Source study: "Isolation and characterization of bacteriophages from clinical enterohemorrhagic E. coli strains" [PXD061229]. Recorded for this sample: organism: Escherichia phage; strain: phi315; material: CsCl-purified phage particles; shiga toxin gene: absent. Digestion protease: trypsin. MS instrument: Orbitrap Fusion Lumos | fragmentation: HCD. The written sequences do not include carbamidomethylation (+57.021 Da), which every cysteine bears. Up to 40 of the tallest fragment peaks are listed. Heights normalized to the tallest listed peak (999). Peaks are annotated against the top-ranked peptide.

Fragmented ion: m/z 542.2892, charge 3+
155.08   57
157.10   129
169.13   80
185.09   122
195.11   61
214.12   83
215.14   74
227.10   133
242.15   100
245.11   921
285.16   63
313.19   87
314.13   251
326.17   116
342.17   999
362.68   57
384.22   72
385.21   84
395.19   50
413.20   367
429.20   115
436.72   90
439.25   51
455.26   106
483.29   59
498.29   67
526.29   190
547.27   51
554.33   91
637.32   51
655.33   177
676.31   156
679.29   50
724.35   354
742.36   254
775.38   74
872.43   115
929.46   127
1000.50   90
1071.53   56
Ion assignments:
ion	m/z
y_5	547.27
y_6 +E	676.31
y_7 +V	775.38
y_8 +P	872.43
y_8²⁺	436.72
y_9 +G	929.46
y_10 +A	1000.50
y_11 +A	1071.53
b_3 +AAA	214.12
b_4 +A	285.16
b_5 +V	384.22
b_6 +A	455.26
b_7 +V	554.33
Leading candidate: AAAAVAVAAGPVEAAEEK, probability 0.99
Elemental formula: C70H117N19O25
Monoisotopic mass: 1623.8468 Da
Precursor error: -0.6 ppm
Explained intensity: 19%
Cleavages seen: 11 of 17
Measured neutral mass: 1623.846 Da